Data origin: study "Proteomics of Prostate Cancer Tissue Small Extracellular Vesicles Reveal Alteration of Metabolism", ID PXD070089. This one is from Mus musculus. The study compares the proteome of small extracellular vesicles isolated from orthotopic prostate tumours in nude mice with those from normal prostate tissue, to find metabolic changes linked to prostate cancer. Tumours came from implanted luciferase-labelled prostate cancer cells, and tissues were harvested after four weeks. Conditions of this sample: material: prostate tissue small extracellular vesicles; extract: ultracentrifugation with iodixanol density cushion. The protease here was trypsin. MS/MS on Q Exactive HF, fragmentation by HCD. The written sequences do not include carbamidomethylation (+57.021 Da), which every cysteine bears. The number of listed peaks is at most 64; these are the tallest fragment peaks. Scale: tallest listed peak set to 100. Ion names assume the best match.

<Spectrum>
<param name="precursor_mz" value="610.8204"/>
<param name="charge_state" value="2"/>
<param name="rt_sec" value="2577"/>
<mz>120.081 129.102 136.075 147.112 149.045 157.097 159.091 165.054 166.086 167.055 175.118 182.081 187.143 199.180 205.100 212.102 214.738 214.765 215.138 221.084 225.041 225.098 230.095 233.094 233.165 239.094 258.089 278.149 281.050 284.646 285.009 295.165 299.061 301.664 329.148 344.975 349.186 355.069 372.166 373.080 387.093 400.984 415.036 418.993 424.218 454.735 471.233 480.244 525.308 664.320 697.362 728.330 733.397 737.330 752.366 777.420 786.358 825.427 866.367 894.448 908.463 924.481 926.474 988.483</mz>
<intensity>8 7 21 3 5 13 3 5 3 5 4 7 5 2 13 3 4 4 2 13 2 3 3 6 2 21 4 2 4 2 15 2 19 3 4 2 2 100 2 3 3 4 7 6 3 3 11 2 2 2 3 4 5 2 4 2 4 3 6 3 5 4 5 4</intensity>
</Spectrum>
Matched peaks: {"182.081": "y(1)+", "295.165": "y(2)+", "697.362": "b(6)+", "349.186": "b(6)++", "825.427": "b(7)+", "926.474": "b(8)+", "908.463": "b(8)-H2O+", "454.735": "b(8)-H2O++", "136.075": "Y immonium", "159.091": "W immonium"}
Match: KIDGPWQTIY
Estimated probability: 70%
Alternative assignments: none close
Measured neutral mass: 1219.626 Da